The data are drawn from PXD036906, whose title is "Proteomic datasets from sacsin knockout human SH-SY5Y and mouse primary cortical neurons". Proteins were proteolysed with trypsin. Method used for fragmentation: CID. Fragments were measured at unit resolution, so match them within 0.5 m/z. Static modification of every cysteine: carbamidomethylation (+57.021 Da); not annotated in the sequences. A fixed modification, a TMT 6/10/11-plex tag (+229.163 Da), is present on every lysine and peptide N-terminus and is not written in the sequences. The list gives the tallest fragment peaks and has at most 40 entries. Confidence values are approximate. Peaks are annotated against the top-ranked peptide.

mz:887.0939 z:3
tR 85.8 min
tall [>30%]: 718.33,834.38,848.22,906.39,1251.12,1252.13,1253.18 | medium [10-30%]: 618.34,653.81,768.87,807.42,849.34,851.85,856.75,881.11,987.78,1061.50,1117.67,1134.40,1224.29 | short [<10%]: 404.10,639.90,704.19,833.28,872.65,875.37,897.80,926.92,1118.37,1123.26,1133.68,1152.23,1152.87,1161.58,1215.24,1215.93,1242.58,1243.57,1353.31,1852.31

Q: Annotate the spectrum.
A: {"848.22": "y6", "1123.26": "y8 +CD", "1224.29": "y9 +T", "1353.31": "y10 +E", "926.92": "y15²⁺", "1134.40": "y17²⁺ +GK", "807.42": "b3 +YGK", "404.10": "b3²⁺", "618.34": "b7²⁺", "653.81": "b8²⁺ +A", "718.33": "b9²⁺ +E", "768.87": "b10²⁺ +T", "906.39": "b12²⁺ +CD", "987.78": "b13²⁺ +Y", "1061.50": "b14²⁺ +F", "1117.67": "b15²⁺ +L", "1161.58": "b16²⁺ +S", "881.11": "p-H2O³⁺", "849.34": "y6 iso1"}

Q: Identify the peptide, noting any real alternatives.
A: YGKPGCNAETCDYFLSYR, very strong, 99%

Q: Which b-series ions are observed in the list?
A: b3, b7, b8, b9, b10, b12, b13, b14, b15 and b16.